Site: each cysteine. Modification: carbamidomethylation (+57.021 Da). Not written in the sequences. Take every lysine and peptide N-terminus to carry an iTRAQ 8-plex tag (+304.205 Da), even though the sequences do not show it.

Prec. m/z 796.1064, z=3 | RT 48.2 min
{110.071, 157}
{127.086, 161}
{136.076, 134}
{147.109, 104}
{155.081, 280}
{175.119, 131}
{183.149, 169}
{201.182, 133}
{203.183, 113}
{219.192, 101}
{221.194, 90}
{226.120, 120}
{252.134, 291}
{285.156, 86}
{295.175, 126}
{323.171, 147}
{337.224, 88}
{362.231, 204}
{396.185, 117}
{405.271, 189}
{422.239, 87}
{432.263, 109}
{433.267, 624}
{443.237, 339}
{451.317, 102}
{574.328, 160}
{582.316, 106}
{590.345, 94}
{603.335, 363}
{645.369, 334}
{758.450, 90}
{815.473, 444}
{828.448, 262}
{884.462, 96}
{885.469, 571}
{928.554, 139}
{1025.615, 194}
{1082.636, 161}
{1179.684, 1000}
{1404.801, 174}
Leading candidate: GAP(+15.99)GPQGPPGAPGPLGIAGLTGAR (prob. 0.75)
Precursor neutral mass: 2385.297 Da
Annotation: y13 (1179.684), b2 (433.267), b7 (885.469), y9 (815.473), b4 (603.335), y7 (645.369), GPP internal (252.134), GP internal (155.081), b6 (828.448), b1 (362.231), y11 (1025.615), a2 (405.271), y16 (1404.801), GP-CO internal (127.086), y12 (1082.636), y6 (574.328), PPGA internal (323.171), y10 (928.554), y1 (175.119), PQ internal (226.120), P(+15.99)GPQ internal (396.185), y13++ (590.345), y8 (758.450), PGPLG internal (422.239)

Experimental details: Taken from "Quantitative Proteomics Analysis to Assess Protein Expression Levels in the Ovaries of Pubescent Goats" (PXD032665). The sample material stems from Capra hircus. Recorded for this sample: strain: Anhui white goat; material: ovary; itraq mix: prepubertal and pubertal ovaries. The proteins were cleaved with trypsin. MS used: Q Exactive HF.